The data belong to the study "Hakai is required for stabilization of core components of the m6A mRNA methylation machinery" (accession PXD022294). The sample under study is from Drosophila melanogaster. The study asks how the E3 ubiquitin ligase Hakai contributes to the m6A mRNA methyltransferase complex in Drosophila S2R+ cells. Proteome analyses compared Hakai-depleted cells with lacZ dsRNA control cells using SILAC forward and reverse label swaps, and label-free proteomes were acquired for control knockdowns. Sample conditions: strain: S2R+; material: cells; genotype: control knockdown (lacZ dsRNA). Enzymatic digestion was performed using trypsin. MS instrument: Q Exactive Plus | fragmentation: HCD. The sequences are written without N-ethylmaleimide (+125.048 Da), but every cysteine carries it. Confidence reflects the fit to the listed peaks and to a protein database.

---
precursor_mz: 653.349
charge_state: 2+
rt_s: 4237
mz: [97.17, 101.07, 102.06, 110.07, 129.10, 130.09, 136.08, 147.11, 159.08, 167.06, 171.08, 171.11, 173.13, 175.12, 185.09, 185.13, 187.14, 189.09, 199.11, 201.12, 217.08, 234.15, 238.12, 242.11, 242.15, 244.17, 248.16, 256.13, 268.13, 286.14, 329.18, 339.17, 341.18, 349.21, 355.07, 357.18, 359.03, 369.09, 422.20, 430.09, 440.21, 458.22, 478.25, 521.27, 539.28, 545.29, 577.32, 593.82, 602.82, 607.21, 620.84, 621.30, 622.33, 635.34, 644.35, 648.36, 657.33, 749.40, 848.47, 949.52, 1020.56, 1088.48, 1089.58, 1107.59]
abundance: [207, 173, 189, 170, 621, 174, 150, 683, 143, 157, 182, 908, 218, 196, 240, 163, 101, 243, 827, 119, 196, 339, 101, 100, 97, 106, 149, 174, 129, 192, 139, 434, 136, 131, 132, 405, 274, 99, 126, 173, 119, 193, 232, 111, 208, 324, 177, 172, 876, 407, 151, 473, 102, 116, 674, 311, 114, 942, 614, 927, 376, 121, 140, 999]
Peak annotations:
m/z 147.11: y1
m/z 248.16: y2
m/z 349.21: y3
m/z 478.25: y4
m/z 577.32: y5
m/z 648.36: y6
m/z 749.40: y7
m/z 848.47: y8
m/z 949.52: y9
m/z 1020.56: y10
m/z 1107.59: y11
m/z 602.82: y12++
m/z 199.11: b2
m/z 286.14: b3
m/z 357.18: b4
m/z 458.22: b5
m/z 129.10: y1-H2O
m/z 130.09: y1-NH3
m/z 1089.58: y11-H2O
m/z 545.29: y11-H2O++
m/z 593.82: y12-H2O++
m/z 268.13: b3-H2O
m/z 339.17: b4-H2O
m/z 440.21: b5-H2O
m/z 539.28: b6-H2O
m/z 171.11: a2
m/z 329.18: a4
m/z 644.35: p-H2O++
m/z 159.08: SA internal
m/z 173.13: TV-CO internal
m/z 185.09: PS internal
m/z 201.12: TV internal
m/z 238.12: PSA-H2O internal
m/z 256.13: PSA internal
m/z 102.06: imm. E
Possible identities:
  TPSATVTAVETTK: 99%
Formula: C55H96N14O22
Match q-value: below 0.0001
From protein: Zinc finger protein su(Hw) (su(Hw), P08970)
Measured neutral mass: 1304.683 Da